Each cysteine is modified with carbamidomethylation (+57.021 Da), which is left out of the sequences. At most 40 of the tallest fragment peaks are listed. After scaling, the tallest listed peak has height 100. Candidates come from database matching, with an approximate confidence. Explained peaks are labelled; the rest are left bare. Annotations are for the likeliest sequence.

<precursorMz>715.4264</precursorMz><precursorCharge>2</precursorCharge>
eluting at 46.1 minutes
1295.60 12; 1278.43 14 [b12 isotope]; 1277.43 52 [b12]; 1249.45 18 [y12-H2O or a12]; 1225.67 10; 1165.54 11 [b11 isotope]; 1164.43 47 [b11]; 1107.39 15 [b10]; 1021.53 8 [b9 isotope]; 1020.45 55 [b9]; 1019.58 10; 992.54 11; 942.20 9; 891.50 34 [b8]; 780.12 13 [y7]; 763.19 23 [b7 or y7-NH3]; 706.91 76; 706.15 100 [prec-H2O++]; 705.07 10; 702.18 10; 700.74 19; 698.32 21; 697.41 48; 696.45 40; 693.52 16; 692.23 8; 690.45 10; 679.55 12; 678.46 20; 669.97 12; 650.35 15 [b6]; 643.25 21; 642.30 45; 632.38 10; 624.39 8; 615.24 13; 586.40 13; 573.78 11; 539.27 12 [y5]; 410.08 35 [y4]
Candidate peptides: {"R[Label:13C(6)]LTVSSLQESGLK[Label:13C(6)]": "99%"}
Modified residues: a heavy SILAC label on R1 and a heavy SILAC label on K13
Calculated mass: 1428.8339 Da
Explained intensity: 49%
Backbone bonds with an ion: 6 of 12
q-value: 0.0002
Protein's organism: Mus musculus
Observed mass: 1428.838 Da

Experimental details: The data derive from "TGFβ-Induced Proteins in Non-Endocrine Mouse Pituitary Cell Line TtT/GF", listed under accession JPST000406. Source organism: Mus musculus. Recorded for this sample: strain: TtT/GF; material: cultured cells; silac mix: vehicle (light) and SB431542 TGFβ receptor I inhibitor (heavy); fraction: fraction 22. Digested with trypsin. MS/MS acquired on LTQ Orbitrap. Fragment m/z values are accurate only to about 0.5.